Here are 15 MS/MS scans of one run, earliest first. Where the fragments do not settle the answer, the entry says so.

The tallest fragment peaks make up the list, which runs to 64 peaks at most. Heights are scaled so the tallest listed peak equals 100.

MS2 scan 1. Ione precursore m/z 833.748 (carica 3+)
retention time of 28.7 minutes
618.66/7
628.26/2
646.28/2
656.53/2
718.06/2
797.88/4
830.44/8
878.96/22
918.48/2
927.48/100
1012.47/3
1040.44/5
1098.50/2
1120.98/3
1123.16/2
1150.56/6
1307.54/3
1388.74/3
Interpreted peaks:
- y14, 1388.74
- y17++ +PSS, 830.44
- y18++ +P, 878.96
- y19++ +P, 927.48
- b7, 646.28
- y19-H2O++, 918.48
- b7-H2O, 628.26
ID: SIGGESDPPPSSSGSGGDDKQIALLK - 60%
Neutral mass: 2498.222 Da

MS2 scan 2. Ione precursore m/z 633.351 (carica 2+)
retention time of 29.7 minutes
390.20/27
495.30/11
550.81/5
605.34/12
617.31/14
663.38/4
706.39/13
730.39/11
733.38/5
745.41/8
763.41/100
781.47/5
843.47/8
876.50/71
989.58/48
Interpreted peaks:
- y4, 605.34
- y5 +T, 706.39
- y6 +G, 763.41
- y7 +L, 876.50
- y8 +L, 989.58
- y8++, 495.30
- b3 +FEL, 390.20
- y6-H2O, 745.41
- y9-H2O++, 550.81
ID: FELLGTC(+57.02)K(+57.02)IK - 65%; or FELLGTC(+57.02)KIK(+57.02) - 5%
Same sequence; the site is what is uncertain.
Neutral mass: 1264.687 Da

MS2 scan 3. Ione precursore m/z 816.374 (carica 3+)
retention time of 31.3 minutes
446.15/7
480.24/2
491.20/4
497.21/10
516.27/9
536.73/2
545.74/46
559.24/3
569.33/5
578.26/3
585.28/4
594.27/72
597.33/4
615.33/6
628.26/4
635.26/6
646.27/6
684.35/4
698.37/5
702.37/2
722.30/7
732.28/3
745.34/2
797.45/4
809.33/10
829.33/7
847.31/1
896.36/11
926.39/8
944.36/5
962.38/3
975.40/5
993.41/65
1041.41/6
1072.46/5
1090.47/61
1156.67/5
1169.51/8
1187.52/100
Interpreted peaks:
- y5, 491.20
- y7 +GS, 635.26
- y8 +S, 722.30
- y9 +S, 809.33
- y10 +S, 896.36
- y11 +P, 993.41
- y11++, 497.21
- y12 +P, 1090.47
- y12++, 545.74
- y13 +P, 1187.52
- y13++, 594.27
- b5, 516.27
- b6 +V, 615.33
- b7 +S, 702.37
- y11-H2O, 975.40
- y12-H2O, 1072.46
- y12-H2O++, 536.73
- y13-H2O, 1169.51
- b6-H2O, 597.33
- b7-H2O, 684.35
- b8-H2O, 797.45
ID: SSLVEVSIGGESDPPPSSSGSGGDDK - 90%
Modifications: none; Neutral mass: 2446.100 Da; Termini: one end was not made by the enzyme

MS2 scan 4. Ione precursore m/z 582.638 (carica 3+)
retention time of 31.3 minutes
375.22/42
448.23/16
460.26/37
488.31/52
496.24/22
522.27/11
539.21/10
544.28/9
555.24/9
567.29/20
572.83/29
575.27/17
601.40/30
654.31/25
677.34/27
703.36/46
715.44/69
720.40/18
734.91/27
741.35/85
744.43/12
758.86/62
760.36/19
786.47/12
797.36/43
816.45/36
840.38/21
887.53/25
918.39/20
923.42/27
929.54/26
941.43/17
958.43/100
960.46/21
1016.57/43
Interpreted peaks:
- y3 +DIK, 375.22
- y4 +L, 488.31
- y5 +L, 601.40
- y6 +N, 715.44
- y7 +A, 786.47
- y8 +T, 887.53
- y9 +E, 1016.57
- y10++ +K, 572.83
- y13-H2O++, 734.91
- b7-H2O, 840.38
- b8-H2O, 941.43
- b12-NH3++, 677.34
ID: EEENVKETANLLDIK with an M+1 precursor - 99%
Modifications: none; Protein match: Nucleic acid-binding, OB-fold-like protein (F24G16.250, Q9M1X8); Neutral mass: 1744.892 Da (M+1 peak)

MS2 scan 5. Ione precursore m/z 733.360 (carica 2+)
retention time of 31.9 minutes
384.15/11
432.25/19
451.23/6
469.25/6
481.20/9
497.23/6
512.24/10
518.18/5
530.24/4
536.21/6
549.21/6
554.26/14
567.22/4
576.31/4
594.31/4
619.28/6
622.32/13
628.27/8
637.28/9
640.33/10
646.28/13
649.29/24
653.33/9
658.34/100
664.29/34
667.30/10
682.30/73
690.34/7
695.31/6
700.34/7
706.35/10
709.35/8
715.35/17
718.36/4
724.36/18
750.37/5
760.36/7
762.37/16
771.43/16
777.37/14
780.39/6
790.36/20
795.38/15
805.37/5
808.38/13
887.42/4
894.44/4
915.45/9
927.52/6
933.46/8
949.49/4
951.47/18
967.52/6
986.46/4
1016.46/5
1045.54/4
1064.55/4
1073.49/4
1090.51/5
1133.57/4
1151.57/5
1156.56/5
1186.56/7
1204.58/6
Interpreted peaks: no assignments
ID: no peptide assigned
Neutral mass: 1464.705 Da

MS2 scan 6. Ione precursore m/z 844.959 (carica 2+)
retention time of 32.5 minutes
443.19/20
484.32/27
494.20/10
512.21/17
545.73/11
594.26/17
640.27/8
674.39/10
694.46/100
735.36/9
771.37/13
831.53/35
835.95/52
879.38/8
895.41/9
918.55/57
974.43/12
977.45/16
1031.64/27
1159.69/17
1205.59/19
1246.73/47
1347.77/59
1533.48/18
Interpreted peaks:
- y4, 484.32
- y6 +PL, 694.46
- y7 +H, 831.53
- y8 +S, 918.55
- y9 +L, 1031.64
- y10 +Q, 1159.69
- y11 +S, 1246.73
- y12 +T, 1347.77
- y12++, 674.39
- b4, 443.19
- b7 +SQL, 771.37
- b11, 1205.59
- b5-H2O, 512.21
- b6-H2O, 640.27
- b9-H2O, 977.45
- prec-H2O++, 835.95
ID: (+27.99)-NAQTSQLSHPLPVLR - 85%
Modifications: formylation on the N-terminus; Neutral mass: 1687.903 Da

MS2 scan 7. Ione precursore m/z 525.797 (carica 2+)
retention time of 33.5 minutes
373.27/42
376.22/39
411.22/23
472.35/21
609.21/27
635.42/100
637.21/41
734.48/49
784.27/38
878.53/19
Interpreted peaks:
- y4, 472.35
- y5 +Y, 635.42
- y6 +V, 734.48
- y8 +GS, 878.53
- internal YVL, 376.22
ID: DGGSVYVLIK - 90%
Modifications: none; Neutral mass: 1049.579 Da; Termini: one end was not made by the enzyme

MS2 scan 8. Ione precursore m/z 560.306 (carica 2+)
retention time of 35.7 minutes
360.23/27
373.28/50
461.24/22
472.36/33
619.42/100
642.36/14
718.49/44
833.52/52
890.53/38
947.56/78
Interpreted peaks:
- y3 +LIK, 373.28
- y5 +FV, 619.42
- y6 +V, 718.49
- y7 +S(+27.99), 833.52
- y8 +G, 890.53
- y9 +G, 947.56
- internal S(+27.99)VFV, 461.24
ID: GDGGS(+27.99)VFVLIK - 90%
Modifications: formylation on S5; Neutral mass: 1118.597 Da

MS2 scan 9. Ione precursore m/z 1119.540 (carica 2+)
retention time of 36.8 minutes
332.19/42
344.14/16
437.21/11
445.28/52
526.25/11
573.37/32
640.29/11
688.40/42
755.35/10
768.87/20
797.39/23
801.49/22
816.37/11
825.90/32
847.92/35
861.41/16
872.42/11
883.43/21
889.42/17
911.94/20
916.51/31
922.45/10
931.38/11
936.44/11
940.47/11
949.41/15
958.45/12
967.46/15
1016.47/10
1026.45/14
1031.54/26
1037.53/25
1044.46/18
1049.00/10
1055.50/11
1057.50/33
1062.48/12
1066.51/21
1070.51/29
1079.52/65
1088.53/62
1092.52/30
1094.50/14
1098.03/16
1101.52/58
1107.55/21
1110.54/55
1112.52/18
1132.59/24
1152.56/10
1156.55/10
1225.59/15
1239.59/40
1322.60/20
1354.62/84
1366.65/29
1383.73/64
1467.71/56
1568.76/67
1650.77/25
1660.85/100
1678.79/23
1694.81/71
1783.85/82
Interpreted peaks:
- y3 +QGK, 332.19
- y4 +L, 445.28
- y5 +K, 573.37
- y6 +D, 688.40
- y7 +L, 801.49
- y8 +D, 916.51
- y9 +D, 1031.54
- y10 +T, 1132.59
- y16, 1694.81
- y16++, 847.92
- y17++ +A, 883.43
- b8, 755.35
- y12-H2O, 1366.65
- b5-H2O, 526.25
- b7-H2O, 640.29
- prec-H2O++, 1110.54
- internal DDL, 344.14
ID: ELETAGGPVDLTDDLDKLQGK with an aluminium ion in place of three protons (+23.958 Da) (unlocalised) - 90%
Neutral mass: 2237.065 Da

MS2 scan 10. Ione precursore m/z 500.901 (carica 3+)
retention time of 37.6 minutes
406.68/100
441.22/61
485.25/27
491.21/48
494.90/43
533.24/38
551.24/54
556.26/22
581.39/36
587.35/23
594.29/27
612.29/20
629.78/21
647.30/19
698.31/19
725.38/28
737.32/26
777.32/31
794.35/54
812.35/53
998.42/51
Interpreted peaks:
- y5, 551.24
- y6 +F, 698.31
- y8 +GG, 812.35
- y8++, 406.68
- y9 +W, 998.42
- y10++ +I, 556.26
- y5-H2O, 533.24
- y7-H2O, 737.32
- y8-H2O, 794.35
- y9-NH3++, 491.21
- b4-H2O, 485.25
- prec-H2O+++, 494.90
ID: QNFIWGGFPGPEK + an aluminium ion in place of three protons (+23.958 Da) (site open) - 40%
Neutral mass: 1499.681 Da

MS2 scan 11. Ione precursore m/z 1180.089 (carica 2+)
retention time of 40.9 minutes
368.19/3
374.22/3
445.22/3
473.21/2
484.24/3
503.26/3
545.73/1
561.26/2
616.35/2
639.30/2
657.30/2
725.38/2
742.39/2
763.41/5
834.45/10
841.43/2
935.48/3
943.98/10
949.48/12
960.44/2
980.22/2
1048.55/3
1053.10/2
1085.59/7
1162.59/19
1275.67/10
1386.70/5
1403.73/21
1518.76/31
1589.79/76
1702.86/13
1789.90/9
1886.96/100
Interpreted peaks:
- y4, 503.26
- y5 +L, 616.35
- y6 +F, 763.41
- y7 +A, 834.45
- y8 +D, 949.48
- y9 +V, 1048.55
- y10 +N, 1162.59
- y11 +L, 1275.67
- y12 +Q, 1403.73
- y13 +D, 1518.76
- y14 +A, 1589.79
- y15 +I, 1702.86
- y16 +S, 1789.90
- y17 +P, 1886.96
- y17++, 943.98
- b5, 473.21
- b7 +PS, 657.30
- b9 +IA, 841.43
- y12-NH3, 1386.70
- y17-NH3++, 935.48
- b7-H2O, 639.30
- a5, 445.22
- internal PSIAD, 484.24
ID: LAGGC(+71.04)PSIADQLNVDAFLEQAR - 70%
Neutral mass: 2358.163 Da

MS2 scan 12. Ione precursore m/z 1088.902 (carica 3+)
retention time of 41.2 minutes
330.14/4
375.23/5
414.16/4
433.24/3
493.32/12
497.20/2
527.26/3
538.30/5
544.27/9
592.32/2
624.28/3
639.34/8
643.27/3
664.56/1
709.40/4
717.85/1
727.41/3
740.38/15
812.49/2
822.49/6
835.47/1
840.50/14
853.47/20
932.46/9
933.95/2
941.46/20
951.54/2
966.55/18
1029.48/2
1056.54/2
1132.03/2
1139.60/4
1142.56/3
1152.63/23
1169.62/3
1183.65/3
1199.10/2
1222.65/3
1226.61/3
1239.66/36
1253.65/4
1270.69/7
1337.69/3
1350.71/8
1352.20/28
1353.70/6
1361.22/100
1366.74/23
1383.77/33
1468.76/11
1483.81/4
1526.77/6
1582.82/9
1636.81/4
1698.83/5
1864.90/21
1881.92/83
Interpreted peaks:
- y4, 538.30
- y5 +T, 639.34
- y6 +T, 740.38
- y7 +L, 853.47
- y8 +L, 966.55
- y9 +W, 1152.63
- y10 +S, 1239.66
- y12 +TQ, 1468.76
- y13 +N, 1582.82
- y16 +PSD, 1881.92
- y16++, 941.46
- y23++, 1361.22
- b5, 544.27
- b10, 1183.65
- b10++, 592.32
- b11 +S, 1270.69
- b12 +L, 1383.77
- y10-NH3, 1222.65
- y11-NH3, 1350.71
- y16-NH3, 1864.90
- y16-H2O++, 932.46
- y20-NH3++, 1199.10
- y23-H2O++, 1352.20
- b11-NH3, 1253.65
- b12-NH3, 1366.74
- internal SNQ, 330.14
- internal PSDN, 414.16
- internal PPLK(+57.02), 493.32
- internal PSDNTQ, 643.27
- internal PPLK(+57.02)FS, 727.41
ID: TISNQPPLK(+57.02)FSLPSDNTQSWLLTTYLDK - 35%
Neutral mass: 3263.684 Da

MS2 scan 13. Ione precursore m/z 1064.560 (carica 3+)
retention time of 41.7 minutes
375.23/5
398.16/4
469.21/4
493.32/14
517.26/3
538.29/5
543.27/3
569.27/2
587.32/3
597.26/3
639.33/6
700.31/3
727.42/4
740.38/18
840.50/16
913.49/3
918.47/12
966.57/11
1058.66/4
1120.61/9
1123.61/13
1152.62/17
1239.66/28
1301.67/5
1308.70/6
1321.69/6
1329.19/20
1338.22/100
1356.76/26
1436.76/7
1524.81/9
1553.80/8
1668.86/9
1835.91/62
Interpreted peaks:
- y3 +LDK, 375.23
- y4 +Y, 538.29
- y5 +T, 639.33
- y6 +T, 740.38
- y8 +LL, 966.57
- y9 +W, 1152.62
- y10 +S, 1239.66
- y16, 1835.91
- y16++, 918.47
- y23++, 1338.22
- b5, 517.26
- b12, 1356.76
- b13++ +P, 727.42
- y23-H2O++, 1329.19
- b13-NH3, 1436.76
- internal PADNA, 469.21
ID: TISSQPPLK(+57.02)FSLPADNAQSWLLTTYLDK - 35%
Neutral mass: 3190.658 Da

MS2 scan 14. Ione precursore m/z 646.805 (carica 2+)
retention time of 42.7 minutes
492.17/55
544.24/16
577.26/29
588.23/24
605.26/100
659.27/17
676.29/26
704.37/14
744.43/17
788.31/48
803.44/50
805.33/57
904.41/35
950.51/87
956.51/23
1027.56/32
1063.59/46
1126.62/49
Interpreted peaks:
- b4, 492.17
- b5 +I, 605.26
- b6 +A, 676.29
- b7 +E, 805.33
- b8 +V, 904.41
- b5-NH3, 588.23
- b7-NH3, 788.31
- a5, 577.26
ID: DFDNIAEVELGA - 90%
Modifications: none; Neutral mass: 1291.595 Da; Termini: one end was not made by the enzyme

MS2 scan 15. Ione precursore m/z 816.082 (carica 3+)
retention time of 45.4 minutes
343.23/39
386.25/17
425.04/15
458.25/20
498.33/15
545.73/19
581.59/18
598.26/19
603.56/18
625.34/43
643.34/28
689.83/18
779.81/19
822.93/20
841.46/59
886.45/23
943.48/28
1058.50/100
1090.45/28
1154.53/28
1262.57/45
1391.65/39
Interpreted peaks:
- y3 +PVK, 343.23
- y4 +D, 458.25
- y8, 886.45
- y9 +G, 943.48
- y10 +N(+0.98), 1058.50
- y12 +GF, 1262.57
- y13 +E, 1391.65
- b6, 643.34
ID: SIIEEALVTVEGFN(+0.98)GGEEIDPVK - 90%
Modifications: deamidation on N14; Neutral mass: 2445.224 Da

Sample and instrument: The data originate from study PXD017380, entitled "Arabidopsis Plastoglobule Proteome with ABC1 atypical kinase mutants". Derived from Arabidopsis thaliana. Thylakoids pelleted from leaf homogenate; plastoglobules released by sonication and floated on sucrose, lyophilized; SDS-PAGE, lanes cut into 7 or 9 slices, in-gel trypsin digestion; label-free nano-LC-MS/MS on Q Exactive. The digest was prepared with trypsin. Acquired on Q Exactive.